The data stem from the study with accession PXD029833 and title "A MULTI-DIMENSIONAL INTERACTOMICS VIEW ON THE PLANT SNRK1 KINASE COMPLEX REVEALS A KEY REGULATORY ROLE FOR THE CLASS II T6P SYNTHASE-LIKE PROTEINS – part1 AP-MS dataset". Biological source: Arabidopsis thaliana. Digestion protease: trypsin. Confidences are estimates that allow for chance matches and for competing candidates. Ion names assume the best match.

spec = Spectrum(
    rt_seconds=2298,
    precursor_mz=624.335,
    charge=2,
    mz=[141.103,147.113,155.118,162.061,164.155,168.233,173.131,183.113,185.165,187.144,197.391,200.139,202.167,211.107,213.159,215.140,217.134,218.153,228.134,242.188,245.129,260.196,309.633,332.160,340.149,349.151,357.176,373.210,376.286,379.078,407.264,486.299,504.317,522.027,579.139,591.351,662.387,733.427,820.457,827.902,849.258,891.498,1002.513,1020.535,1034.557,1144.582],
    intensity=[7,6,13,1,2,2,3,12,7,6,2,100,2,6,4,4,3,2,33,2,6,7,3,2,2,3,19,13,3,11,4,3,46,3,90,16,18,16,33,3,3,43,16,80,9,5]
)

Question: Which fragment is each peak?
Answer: y1 = 147.11, a2 = 200.14, b2-NH3 = 211.11, PF-CO internal = 217.13, b2 = 228.13, y2-H2O = 242.19, PF internal = 245.13, y2 = 260.20, SPF internal = 332.16, b3-NH3 = 340.15, b3 = 357.18, y3 = 407.26, y4 = 504.32, y5 = 591.35, y6 = 662.39, y7 = 733.43, y8 = 820.46, y9 = 891.50, y10 = 1020.54

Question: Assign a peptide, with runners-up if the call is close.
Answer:
* NIEASAASPFLK | 99%

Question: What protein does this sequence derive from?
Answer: Protein-L-isoaspartate O-methyltransferase 1 (PIMT1, Q42539), residues 127 to 138 (not unique: other genes encoding it, 2).

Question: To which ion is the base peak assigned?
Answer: m/z 200.139 corresponds to a2, i.e. the first 2 residues (NI), charge 1+, minus CO.

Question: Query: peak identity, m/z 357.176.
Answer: mz=357.176; ion=b3; description=the first 3 residues (NIE), charge 1+

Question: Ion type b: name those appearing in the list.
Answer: b2 and b3.